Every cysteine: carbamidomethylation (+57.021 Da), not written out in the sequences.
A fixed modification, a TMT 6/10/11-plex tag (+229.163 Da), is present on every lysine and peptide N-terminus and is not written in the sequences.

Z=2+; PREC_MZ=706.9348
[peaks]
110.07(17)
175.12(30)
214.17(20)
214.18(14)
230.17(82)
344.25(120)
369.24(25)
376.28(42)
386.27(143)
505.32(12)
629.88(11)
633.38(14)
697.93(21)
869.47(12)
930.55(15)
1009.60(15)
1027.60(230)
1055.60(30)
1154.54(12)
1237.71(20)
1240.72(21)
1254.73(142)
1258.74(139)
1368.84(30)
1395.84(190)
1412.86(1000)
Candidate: RPPTVQEK - 0.99
Mods: only the fixed ones; Molecular formula: C57[13C]8H111N15[15N]2O17; Mass error: -0.2 ppm; Backbone bonds with an ion: 5 of 7
Identified fragments: whole tag = 230.17, y1+ = 376.28, b1+ = 386.27, y2+ = 505.32, y3+ = 633.38, precursor-H2O++ = 697.93, y6+ = 930.55, y7+ = 1027.60, precursor+ = 1412.86

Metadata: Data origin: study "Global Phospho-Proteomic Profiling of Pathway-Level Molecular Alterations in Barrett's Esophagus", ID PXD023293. The sample comes from Homo sapiens. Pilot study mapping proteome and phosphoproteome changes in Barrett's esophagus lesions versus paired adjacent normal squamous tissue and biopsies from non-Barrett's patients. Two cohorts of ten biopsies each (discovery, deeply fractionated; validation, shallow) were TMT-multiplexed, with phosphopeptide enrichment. Sample details: material: esophageal biopsy; multiplexed: Barrett's esophagus, paired adjacent normal and non-Barrett's control biopsies. Digest: trypsin. Instrument for these spectra: Q Exactive HF-X. Fragment m/z values are singly charged equivalents where a charge could be assigned, and as recorded otherwise.